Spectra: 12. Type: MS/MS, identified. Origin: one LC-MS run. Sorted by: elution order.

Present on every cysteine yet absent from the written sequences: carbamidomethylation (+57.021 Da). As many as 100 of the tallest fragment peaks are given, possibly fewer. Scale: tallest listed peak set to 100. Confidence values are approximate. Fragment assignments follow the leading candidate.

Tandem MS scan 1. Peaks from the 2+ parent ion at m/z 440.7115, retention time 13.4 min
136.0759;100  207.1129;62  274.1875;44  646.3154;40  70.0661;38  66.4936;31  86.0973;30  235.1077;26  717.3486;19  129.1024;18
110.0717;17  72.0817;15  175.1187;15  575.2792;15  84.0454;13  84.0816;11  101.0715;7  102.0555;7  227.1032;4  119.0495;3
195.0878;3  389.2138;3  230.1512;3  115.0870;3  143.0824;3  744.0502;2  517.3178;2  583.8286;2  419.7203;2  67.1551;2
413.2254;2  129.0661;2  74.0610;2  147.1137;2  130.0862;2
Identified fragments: [(175.12, "y1"), (274.19, "y2"), (389.21, "y3"), (575.28, "y5"), (646.32, "y6"), (717.35, "y7"), (235.11, "b2"), (207.11, "a2"), (101.07, "internal-AG-CO"), (115.09, "internal-AA-CO"), (129.07, "internal-AG"), (143.08, "internal-AA"), (72.08, "immonium V"), (84.05, "immonium E-H2O"), (102.06, "immonium E"), (136.08, "immonium Y")]
Leading candidate: YAAGEDVR, probability 99%

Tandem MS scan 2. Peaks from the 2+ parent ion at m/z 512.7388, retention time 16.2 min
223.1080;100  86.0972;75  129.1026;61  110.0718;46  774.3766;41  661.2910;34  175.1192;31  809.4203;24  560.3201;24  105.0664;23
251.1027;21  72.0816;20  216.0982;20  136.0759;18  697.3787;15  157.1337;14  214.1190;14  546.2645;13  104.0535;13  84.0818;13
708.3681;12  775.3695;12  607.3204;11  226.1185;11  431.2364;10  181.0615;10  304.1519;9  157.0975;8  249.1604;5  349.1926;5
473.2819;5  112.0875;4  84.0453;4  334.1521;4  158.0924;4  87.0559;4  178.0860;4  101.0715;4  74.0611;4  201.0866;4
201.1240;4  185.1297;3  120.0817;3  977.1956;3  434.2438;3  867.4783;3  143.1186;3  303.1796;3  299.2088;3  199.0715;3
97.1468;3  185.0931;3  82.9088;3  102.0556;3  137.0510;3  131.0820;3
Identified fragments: [(175.12, "y1"), (303.18, "y2"), (431.24, "y3"), (546.26, "y4"), (661.29, "y5"), (774.38, "y6"), (251.10, "b2"), (158.09, "y1-NH3"), (223.11, "a2"), (84.05, "immonium Q-NH3"), (86.10, "immonium L/I"), (101.07, "immonium Q"), (112.09, "immonium R-NH3"), (136.08, "immonium Y")]
Leading candidate: SYIDDQQR, probability 99%
Probably co-isolated: GVGLHSGAAVR, charge 2, m/z 512.29; its peaks: b2 157.10, b3 214.12, y5 473.28, y6 560.32, y7 697.38, y9 867.48

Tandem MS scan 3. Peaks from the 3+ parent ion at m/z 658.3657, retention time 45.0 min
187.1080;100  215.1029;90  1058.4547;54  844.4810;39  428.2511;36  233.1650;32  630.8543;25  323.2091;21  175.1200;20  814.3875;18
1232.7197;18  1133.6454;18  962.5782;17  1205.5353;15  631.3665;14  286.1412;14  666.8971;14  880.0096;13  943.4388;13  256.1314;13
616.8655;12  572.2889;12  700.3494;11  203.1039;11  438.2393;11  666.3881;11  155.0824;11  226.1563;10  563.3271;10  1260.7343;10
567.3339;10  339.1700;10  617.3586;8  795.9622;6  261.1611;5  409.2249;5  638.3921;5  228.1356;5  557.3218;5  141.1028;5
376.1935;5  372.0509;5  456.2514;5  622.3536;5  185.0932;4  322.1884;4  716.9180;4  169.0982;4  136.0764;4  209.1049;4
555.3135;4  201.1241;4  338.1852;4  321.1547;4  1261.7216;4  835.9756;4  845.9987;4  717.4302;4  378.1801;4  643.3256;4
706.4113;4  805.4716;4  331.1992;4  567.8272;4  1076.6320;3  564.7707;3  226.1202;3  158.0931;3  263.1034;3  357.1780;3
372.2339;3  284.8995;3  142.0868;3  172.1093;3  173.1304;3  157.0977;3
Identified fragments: [(331.20, "y3"), (428.25, "y4"), (638.39, "y6"), (962.58, "y9"), (1076.63, "y10"), (1133.65, "y11"), (567.33, "y11^2+"), (1232.72, "y12"), (616.87, "y12^2+"), (666.39, "y13^2+"), (716.92, "y14^2+"), (795.96, "y16^2+"), (844.48, "y17^2+"), (563.33, "y17^3+"), (880.01, "y18^2+"), (215.10, "b2"), (286.14, "b3"), (157.10, "y3-H2O^2+"), (835.98, "y17-NH3^2+"), (187.11, "a2"), (141.10, "internal-AP-CO"), (155.08, "internal-PG"), (169.10, "internal-AP"), (173.13, "internal-TV-CO"), (185.09, "internal-TT-H2O"), (201.12, "internal-TV"), (203.10, "internal-TT"), (226.12, "internal-APG"), (226.16, "internal-PK"), (256.13, "internal-PGT"), (323.21, "internal-PPK"), (357.18, "internal-PGTT"), (555.31, "internal-PGTTVV")]
Leading candidate: DVAPGTTVVGNPARPLPPKS, probability 95%

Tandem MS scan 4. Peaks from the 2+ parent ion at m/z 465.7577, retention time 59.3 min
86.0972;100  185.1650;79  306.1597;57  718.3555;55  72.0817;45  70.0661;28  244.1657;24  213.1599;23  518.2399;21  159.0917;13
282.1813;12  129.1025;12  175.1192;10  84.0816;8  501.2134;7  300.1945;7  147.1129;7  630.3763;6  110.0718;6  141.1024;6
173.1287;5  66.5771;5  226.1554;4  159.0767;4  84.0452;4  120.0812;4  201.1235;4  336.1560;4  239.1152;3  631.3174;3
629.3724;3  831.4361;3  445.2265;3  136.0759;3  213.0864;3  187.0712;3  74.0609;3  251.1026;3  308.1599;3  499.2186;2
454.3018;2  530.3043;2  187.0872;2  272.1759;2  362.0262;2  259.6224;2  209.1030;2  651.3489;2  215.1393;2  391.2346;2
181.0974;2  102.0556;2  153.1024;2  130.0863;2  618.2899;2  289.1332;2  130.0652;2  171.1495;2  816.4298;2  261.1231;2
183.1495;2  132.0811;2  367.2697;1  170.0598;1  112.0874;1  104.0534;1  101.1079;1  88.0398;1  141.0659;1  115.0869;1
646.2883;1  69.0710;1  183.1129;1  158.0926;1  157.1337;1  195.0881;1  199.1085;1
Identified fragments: [(175.12, "y1"), (306.16, "y2"), (518.24, "y4"), (259.62, "y4^2+"), (631.32, "y5"), (718.36, "y6"), (831.44, "y7"), (213.16, "b2"), (300.19, "b3"), (158.09, "y1-NH3"), (289.13, "y2-NH3"), (501.21, "y4-NH3"), (282.18, "b3-H2O"), (185.17, "a2"), (173.13, "internal-IS-CO"), (183.11, "internal-IS-H2O"), (201.12, "internal-IS"), (213.09, "internal-PD"), (70.07, "immonium P"), (72.08, "immonium V"), (86.10, "immonium L/I"), (88.04, "immonium D"), (104.05, "immonium M"), (112.09, "immonium R-NH3")]
Leading candidate: VISIPDMR, probability 99%

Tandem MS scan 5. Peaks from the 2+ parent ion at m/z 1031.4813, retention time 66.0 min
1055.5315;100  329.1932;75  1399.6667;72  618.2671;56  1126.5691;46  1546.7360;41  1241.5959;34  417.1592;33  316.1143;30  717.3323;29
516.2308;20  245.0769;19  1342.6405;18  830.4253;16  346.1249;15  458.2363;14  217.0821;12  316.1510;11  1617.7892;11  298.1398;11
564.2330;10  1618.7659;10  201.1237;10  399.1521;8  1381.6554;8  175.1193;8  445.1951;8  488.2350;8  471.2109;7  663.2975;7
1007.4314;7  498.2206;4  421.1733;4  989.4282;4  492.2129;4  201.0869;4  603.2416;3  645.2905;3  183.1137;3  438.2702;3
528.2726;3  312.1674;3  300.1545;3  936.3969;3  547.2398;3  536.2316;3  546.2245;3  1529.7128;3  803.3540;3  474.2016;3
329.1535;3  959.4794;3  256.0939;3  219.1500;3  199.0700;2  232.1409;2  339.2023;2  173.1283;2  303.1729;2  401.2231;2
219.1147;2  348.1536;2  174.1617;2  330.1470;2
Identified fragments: [(175.12, "y1"), (232.14, "y2"), (329.19, "y3"), (458.24, "y4"), (618.27, "y5"), (717.33, "y6"), (830.43, "y7"), (1055.53, "y9"), (528.27, "y9^2+"), (1126.57, "y10"), (1241.60, "y11"), (1342.64, "y12"), (1399.67, "y13"), (1546.74, "y14"), (201.12, "b2"), (316.15, "b3"), (445.20, "b4"), (516.23, "b5"), (663.30, "b6"), (936.40, "b9"), (1007.43, "b10"), (312.17, "y3-NH3"), (1381.66, "y13-H2O"), (1529.71, "y14-NH3"), (183.11, "b2-H2O"), (298.14, "b3-H2O"), (498.22, "b5-H2O"), (645.29, "b6-H2O"), (803.35, "b8-H2O"), (989.43, "b10-H2O"), (173.13, "a2"), (488.24, "a5"), (199.07, "internal-TD-H2O"), (201.09, "internal-EA"), (217.08, "internal-TD"), (219.11, "internal-AF"), (245.08, "internal-DE"), (316.11, "internal-DEA"), (330.15, "internal-EAF-H2O"), (339.20, "internal-PQL"), (346.12, "internal-TDE"), (348.15, "internal-EAF"), (417.16, "internal-TDEA"), (421.17, "internal-FGTD"), (438.27, "internal-PQLV")]
Leading candidate: VTDEAFGTDAPQLVCEPGR, probability 99%

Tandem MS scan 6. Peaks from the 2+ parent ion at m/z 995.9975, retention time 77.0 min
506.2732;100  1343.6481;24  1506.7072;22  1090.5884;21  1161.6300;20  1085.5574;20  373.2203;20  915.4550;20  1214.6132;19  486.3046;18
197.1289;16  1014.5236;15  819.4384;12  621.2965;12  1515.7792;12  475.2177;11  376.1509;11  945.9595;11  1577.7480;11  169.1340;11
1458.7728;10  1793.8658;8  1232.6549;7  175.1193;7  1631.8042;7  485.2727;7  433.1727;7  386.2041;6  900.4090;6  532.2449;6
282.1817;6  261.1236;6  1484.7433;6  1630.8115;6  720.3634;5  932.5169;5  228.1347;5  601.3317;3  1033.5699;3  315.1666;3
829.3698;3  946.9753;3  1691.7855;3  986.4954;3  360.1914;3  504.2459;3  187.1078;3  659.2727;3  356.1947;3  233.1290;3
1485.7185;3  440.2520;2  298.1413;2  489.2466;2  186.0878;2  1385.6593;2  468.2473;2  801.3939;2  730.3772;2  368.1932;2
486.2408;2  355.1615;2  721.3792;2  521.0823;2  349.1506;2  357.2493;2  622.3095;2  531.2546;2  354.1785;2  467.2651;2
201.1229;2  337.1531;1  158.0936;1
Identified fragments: [(175.12, "y1"), (373.22, "y3"), (486.30, "y4"), (601.33, "y5"), (730.38, "y6"), (915.46, "y8"), (1014.52, "y9"), (1085.56, "y10"), (1214.61, "y11"), (1343.65, "y12"), (1506.71, "y13"), (1577.75, "y14"), (1691.79, "y15"), (187.11, "b2"), (485.27, "b5"), (158.09, "y1-NH3"), (356.19, "y3-NH3"), (282.18, "b3-H2O"), (467.27, "b5-H2O"), (468.25, "b5-NH3"), (315.17, "internal-SLN"), (349.15, "internal-NAY"), (386.20, "internal-SLNA")]
Leading candidate: VSLNAYEEAVNAEDLPTR, probability 90%

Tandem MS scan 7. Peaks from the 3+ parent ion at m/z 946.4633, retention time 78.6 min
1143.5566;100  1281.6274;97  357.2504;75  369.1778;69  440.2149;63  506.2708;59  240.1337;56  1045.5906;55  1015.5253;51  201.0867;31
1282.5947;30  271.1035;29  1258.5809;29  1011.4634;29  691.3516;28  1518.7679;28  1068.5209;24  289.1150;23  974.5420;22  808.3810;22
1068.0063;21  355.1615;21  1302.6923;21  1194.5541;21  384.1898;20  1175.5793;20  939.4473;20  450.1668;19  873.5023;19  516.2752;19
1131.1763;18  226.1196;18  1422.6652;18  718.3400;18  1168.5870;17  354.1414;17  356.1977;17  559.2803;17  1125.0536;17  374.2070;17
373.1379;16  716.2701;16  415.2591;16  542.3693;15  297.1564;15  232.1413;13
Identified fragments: [(357.25, "y3"), (542.37, "y5"), (873.50, "y8"), (974.54, "y9"), (1045.59, "y10"), (1302.69, "y12"), (1518.77, "y14"), (1011.46, "y19^2+"), (1068.01, "y20^2+"), (289.12, "b4"), (271.10, "b4-H2O"), (384.19, "b5-H2O"), (373.14, "internal-ADGE"), (415.26, "internal-ITSL")]
Leading candidate: GSGSITSLLMADGEDTQEATTTEGKPLK, probability 90%

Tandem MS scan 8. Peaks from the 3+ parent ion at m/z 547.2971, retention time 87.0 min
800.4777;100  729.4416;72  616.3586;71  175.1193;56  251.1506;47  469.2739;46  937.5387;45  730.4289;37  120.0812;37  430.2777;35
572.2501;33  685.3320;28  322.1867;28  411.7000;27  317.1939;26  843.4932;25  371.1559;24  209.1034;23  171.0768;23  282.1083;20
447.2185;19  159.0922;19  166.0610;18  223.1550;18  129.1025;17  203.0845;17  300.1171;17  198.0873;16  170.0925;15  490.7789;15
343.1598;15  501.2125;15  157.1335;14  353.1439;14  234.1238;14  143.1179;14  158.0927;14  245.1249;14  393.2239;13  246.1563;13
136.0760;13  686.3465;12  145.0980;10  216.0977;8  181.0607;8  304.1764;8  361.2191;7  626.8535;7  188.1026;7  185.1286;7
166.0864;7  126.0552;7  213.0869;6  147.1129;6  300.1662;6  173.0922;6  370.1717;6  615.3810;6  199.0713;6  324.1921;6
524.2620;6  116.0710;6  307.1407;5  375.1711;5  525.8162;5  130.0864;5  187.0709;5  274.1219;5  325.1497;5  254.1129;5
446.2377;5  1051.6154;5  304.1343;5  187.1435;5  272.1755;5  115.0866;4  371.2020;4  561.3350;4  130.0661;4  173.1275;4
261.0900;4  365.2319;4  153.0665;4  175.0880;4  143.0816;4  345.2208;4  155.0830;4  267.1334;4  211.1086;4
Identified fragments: [(175.12, "y1"), (246.16, "y2"), (317.19, "y3"), (430.28, "y4"), (616.36, "y5"), (729.44, "y6"), (800.48, "y7"), (937.54, "y8"), (469.27, "y8^2+"), (525.82, "y9^2+"), (561.34, "y10^2+"), (626.85, "y11^2+"), (216.10, "b2"), (158.09, "y1-NH3"), (300.17, "y3-NH3"), (198.09, "b2-H2O"), (199.07, "b2-NH3"), (300.12, "b3-NH3"), (370.17, "b4-H2O"), (371.16, "b4-NH3"), (501.21, "b5-H2O"), (572.25, "b6-H2O"), (685.33, "b7-H2O"), (411.70, "b8-H2O^2+"), (447.22, "b9-H2O^2+"), (188.10, "a2"), (115.09, "internal-AA-CO"), (143.08, "internal-AA"), (145.10, "internal-TA-CO"), (155.08, "internal-TA-H2O"), (157.13, "internal-AI-CO"), (173.09, "internal-TA"), (185.13, "internal-AI"), (203.08, "internal-AM"), (209.10, "internal-HA"), (223.16, "internal-IH-CO"), (251.15, "internal-IH"), (274.12, "internal-AMA"), (304.13, "internal-TAM"), (322.19, "internal-AIH"), (375.17, "internal-TAMA"), (393.22, "internal-AIHA"), (159.09, "immonium W")]
Leading candidate: QSTAMAIHALWLAAR, probability 99%

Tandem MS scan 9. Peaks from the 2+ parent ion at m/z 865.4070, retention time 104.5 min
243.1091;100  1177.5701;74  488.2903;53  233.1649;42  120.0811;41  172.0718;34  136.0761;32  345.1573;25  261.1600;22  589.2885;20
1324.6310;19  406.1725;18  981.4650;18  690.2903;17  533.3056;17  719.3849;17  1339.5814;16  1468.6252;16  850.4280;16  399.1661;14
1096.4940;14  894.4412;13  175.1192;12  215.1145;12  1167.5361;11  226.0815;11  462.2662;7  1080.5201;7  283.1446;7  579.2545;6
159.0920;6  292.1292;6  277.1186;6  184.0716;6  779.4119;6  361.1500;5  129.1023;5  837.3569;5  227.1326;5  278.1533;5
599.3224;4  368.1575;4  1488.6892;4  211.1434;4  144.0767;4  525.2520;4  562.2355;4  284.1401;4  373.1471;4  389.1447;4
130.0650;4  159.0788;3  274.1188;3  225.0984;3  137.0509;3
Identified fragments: [(278.15, "y2"), (488.29, "y4"), (779.41, "y6"), (894.44, "y7"), (1080.52, "y8"), (1177.57, "y9"), (589.29, "y9^2+"), (1324.63, "y10"), (172.07, "b2"), (243.11, "b3"), (406.17, "b4"), (1339.58, "b11"), (129.10, "y1-H2O"), (599.32, "y5-NH3"), (225.10, "b3-H2O"), (226.08, "b3-NH3"), (389.14, "b4-NH3"), (144.08, "a2"), (215.11, "a3"), (211.14, "internal-PL"), (284.14, "internal-PW"), (292.13, "internal-YQ"), (399.17, "internal-PWD"), (690.29, "internal-PWDYQ"), (120.08, "immonium F"), (136.08, "immonium Y"), (159.09, "immonium W")]
Leading candidate: NGAYFPWDYQPLMK, probability 99%
Probably co-isolated: LFEGDADMMWASLSR, charge 2, m/z 864.89; its peaks: y1 175.12, b2 261.16, y4 462.27, y5 533.31, y6 719.38, y7 850.43, y8 981.47, y9 1096.49, y10 1167.54, y13 1468.63

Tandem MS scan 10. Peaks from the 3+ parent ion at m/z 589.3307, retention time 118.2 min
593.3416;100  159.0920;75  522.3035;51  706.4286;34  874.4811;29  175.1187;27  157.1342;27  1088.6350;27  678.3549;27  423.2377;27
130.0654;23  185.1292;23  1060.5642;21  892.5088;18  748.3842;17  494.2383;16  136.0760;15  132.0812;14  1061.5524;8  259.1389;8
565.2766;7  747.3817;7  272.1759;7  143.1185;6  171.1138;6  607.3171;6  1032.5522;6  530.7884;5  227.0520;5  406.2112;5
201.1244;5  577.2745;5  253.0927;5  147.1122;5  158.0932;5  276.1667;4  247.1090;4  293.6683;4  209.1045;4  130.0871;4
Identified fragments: [(175.12, "y1"), (276.17, "y2"), (423.24, "y3"), (522.30, "y4"), (593.34, "y5"), (706.43, "y6"), (892.51, "y7"), (1088.64, "y9"), (185.13, "b2"), (607.32, "b6"), (678.35, "b7"), (874.48, "b9"), (1060.56, "b10"), (530.79, "b10^2+"), (158.09, "y1-NH3"), (259.14, "y2-NH3"), (406.21, "y3-NH3"), (157.13, "a2"), (143.12, "internal-GL-CO"), (171.11, "internal-GL"), (209.10, "internal-HA"), (253.09, "internal-DH"), (159.09, "immonium W")]
Leading candidate: LAGLDHAPVWLAVFTR, probability 99%

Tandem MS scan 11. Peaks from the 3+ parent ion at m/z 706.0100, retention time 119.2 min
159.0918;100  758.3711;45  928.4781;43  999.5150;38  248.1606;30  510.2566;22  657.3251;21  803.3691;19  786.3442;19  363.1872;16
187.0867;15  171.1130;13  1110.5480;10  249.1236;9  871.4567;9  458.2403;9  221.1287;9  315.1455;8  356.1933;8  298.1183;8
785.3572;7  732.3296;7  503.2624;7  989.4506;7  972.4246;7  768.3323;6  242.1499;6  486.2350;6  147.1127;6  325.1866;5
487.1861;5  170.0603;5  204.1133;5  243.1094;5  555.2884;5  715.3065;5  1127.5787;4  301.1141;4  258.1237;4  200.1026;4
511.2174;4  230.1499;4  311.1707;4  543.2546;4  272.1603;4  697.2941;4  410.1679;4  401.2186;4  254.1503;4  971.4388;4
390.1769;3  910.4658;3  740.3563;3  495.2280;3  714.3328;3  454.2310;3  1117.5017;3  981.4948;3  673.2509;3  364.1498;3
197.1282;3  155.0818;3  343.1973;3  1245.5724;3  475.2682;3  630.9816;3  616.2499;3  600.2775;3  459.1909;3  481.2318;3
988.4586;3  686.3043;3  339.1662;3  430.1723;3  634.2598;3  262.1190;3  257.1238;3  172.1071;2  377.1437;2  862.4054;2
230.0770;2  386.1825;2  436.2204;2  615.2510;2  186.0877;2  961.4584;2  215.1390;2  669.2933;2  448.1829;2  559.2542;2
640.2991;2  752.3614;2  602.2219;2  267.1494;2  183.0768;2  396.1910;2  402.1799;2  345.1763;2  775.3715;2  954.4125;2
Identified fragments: [(147.11, "y1"), (248.16, "y2"), (363.19, "y3"), (510.26, "y4"), (657.33, "y5"), (758.37, "y6"), (871.46, "y7"), (928.48, "y8"), (999.52, "y9"), (1127.58, "y10"), (171.11, "b2"), (242.15, "b3"), (356.19, "b4"), (503.26, "b5"), (732.33, "b8"), (803.37, "b9"), (989.45, "b10"), (1117.50, "b11"), (1245.57, "b13"), (230.15, "y2-H2O"), (345.18, "y3-H2O"), (640.30, "y5-NH3"), (740.36, "y6-H2O"), (910.47, "y8-H2O"), (1110.55, "y10-NH3"), (555.29, "y10-H2O^2+"), (339.17, "b4-NH3"), (486.24, "b5-NH3"), (543.25, "b6-NH3"), (600.28, "b7-NH3"), (715.31, "b8-NH3"), (785.36, "b9-H2O"), (786.34, "b9-NH3"), (971.44, "b10-H2O"), (972.42, "b10-NH3"), (475.27, "a5"), (775.37, "a9"), (961.46, "a10"), (172.11, "internal-QA-CO"), (186.09, "internal-AN"), (197.13, "internal-IT-H2O"), (200.10, "internal-QA"), (215.14, "internal-IT"), (221.13, "internal-TF-CO"), (230.08, "internal-GGD"), (243.11, "internal-GAN"), (249.12, "internal-TF"), (254.15, "internal-GIT-H2O"), (257.12, "internal-QAG"), (258.12, "internal-AW"), (262.12, "internal-NF"), (272.16, "internal-GIT"), (301.11, "internal-GGDA"), (315.15, "internal-WQ"), (343.20, "internal-AGIT"), (364.15, "internal-FDT"), (377.14, "internal-FGGD"), (386.18, "internal-AWQ"), (390.18, "internal-GANF"), (396.19, "internal-TFF"), (410.17, "internal-FFD"), (430.17, "internal-GDAW"), (511.22, "internal-TFFD"), (159.09, "immonium W")]
Leading candidate: LGANFGGDAWQAGITFFDTK, probability 99%

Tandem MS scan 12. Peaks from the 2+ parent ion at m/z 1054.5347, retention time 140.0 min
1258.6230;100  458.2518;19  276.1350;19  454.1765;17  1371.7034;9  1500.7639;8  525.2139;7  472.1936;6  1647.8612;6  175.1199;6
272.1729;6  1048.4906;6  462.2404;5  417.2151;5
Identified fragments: [(175.12, "y1"), (272.17, "y2"), (458.25, "y3"), (1048.49, "y8"), (1258.62, "y10"), (1371.70, "y11"), (462.24, "b5"), (276.14, "internal-FQ")]
Leading candidate: ASFGVFQIPIAQEFDWPR, probability 90%

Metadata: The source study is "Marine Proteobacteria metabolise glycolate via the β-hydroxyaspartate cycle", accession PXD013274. Taxonomy: Paracoccus denitrificans PD1222. Mid-exponential cells in minimal medium with succinate or glycolate; SDS lysis with heat and sonication, TCEP reduction, iodoacetamide alkylation, SP3 cleanup, trypsin digestion, C18 desalting; LC-MS/MS on Q Exactive. Sample details: strain: PD1222; material: cells; time: mid-exponential phase; extract: SDS lysate, tryptic peptides (SP3). Digestion enzyme: trypsin. MS instrument: Q Exactive.